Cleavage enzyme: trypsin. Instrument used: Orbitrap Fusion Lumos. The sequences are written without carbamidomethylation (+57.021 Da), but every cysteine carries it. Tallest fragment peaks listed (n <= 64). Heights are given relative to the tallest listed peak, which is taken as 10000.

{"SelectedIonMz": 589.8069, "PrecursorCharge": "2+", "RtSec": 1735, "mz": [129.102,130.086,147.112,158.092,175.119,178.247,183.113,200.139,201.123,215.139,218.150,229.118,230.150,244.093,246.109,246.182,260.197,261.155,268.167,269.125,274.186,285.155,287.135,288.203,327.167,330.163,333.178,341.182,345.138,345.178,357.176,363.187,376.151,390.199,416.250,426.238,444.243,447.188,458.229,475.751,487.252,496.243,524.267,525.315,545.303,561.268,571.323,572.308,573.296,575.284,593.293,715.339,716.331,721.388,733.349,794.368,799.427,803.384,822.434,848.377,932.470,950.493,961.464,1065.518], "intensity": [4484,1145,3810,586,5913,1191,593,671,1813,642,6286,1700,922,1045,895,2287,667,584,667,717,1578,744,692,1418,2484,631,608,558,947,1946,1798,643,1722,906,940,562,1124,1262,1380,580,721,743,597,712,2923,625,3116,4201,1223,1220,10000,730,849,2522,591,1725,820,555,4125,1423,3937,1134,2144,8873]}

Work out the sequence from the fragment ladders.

The precursor m/z of 589.8069 at charge 2+ translates to a neutral mass of 1177.599 Da.

y-ion series, C-terminus onward, starting at 19.018 (water plus a proton):
y1 147.112: +128.094 = K
y2 218.150: +71.038 = A
y3 333.178: +115.028 = D
y4 496.243: +163.065 = Y
y5 593.293: +97.050 = P
y6 721.388: +128.095 = K
y7 822.434: +101.046 = T
y8 950.493: +128.059 = Q
y9 1065.518: +115.025 = D
Gap from the last y ion to MH+: 113.09 = L/I

We read the b series from the N-terminus, starting from a proton (1.007):
b2 229.118: +228.111 = a gap (could be D + L/I, or E + V, or M + P, in either order)
b3 357.176: +128.058 = Q
b4 458.229: +101.053 = T
b? 961.464: +503.235 = a stretch of undetermined residues
End of the b ladder to MH+ - H2O: 199.13 = a gap (could be A + K, in either order)

Answer: the peptide is IDQTKPYDAK, with calculated mass 1177.598 Da. Note that the steps do not separate L from I.

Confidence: near certain
Assignments: y1-H2O at 129.102, y1-NH3 at 130.086, y1 at 147.112, y2-H2O at 200.139, a2 at 201.123, y2 at 218.150, b2 at 229.118, internal TK at 230.150, internal DQ at 244.093, y3 at 333.178, internal DQT at 345.138, b3 at 357.176, internal PYD at 376.151, internal PYDA at 447.188, b4 at 458.229, y8 2+ at 475.751, y4 at 496.243, y5-H2O at 575.284, y5 at 593.293, y6 at 721.388, y7 at 822.434, y8 at 950.493, b8 at 961.464, y9 at 1065.518